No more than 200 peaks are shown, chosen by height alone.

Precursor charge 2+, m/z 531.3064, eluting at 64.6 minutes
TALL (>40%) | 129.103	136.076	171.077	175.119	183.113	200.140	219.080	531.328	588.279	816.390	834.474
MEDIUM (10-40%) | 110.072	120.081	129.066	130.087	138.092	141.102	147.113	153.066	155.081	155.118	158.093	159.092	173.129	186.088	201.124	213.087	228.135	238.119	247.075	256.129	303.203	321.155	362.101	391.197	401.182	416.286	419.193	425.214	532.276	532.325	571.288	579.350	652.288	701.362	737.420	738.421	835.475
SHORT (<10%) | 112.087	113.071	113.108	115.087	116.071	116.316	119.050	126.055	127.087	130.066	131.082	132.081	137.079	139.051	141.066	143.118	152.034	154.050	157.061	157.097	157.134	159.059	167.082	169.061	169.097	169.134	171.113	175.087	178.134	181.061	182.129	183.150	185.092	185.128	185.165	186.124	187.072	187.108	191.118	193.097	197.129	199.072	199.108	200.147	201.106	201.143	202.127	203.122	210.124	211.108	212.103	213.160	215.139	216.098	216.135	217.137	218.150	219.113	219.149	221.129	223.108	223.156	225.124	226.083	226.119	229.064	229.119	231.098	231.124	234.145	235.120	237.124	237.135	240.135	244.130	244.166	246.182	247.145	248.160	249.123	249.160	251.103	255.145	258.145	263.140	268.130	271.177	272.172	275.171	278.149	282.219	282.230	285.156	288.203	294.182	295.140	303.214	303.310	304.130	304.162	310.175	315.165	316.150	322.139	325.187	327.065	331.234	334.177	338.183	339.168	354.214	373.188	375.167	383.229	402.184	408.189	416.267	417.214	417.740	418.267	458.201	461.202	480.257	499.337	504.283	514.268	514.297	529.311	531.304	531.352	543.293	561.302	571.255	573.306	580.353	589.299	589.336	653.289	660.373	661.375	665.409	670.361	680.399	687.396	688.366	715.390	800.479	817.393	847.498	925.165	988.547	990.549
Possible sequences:
- NLPGTYIGVK | 99%
Modified residues: none; Theoretical neutral mass: 1060.5917 Da; Precursor mass error: +6.2 ppm; Backbone bonds with an ion: 8 of 9; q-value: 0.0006; Protein's organism: Mus musculus; Neutral mass: 1060.598 Da
Ion assignments: 147.11 (y1), 246.18 (y2), 303.20 (y3), 416.29 (y4), 579.35 (y5), 680.40 (y6), 737.42 (y7), 834.47 (y8), 417.74 (y8^2), 228.14 (b2), 325.19 (b3), 129.10 (y1-18), 130.09 (y1-17), 210.12 (b2-18), 211.11 (b2-17), 200.14 (a2), 531.30 (precursor^2), 238.12 (int. PGT-18), 256.13 (int. PGT), 304.13 (int. GTY-18), 322.14 (int. GTY), 334.18 (int. YIG), 419.19 (int. PGTY), 532.28 (int. PGTYI), 589.30 (int. PGTYIG), 136.08 (imm(Y)), 137.08 (imm(Y) M+1), 580.35 (y5 M+1), 738.42 (y7 M+1), 835.48 (y8 M+1)
Likely interfering peptide: DMDLYSYR (2+, m/z 531.73): 175.12 (y1), 247.08 (b2), 338.18 (y2), 362.10 (b3), 425.21 (y3), 588.28 (y4), 701.36 (y5), 816.39 (y6)

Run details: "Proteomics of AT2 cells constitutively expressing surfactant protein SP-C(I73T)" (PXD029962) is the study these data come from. The sample material stems from Mus musculus. AT2 cells isolated, proteins extracted by MPLEx, reduced, alkylated, trypsin digested, C18 desalted; nanoLC (70 cm C18) on Q Exactive HF-X, data-dependent HCD, label-free. Sample conditions: strain: C57BL/6J; material: isolated lung alveolar type 2 cells; genotype: Sftpc I73T knock-in (I73T/CreERT). Peptides were produced with trypsin as the protease. Frag. method: HCD.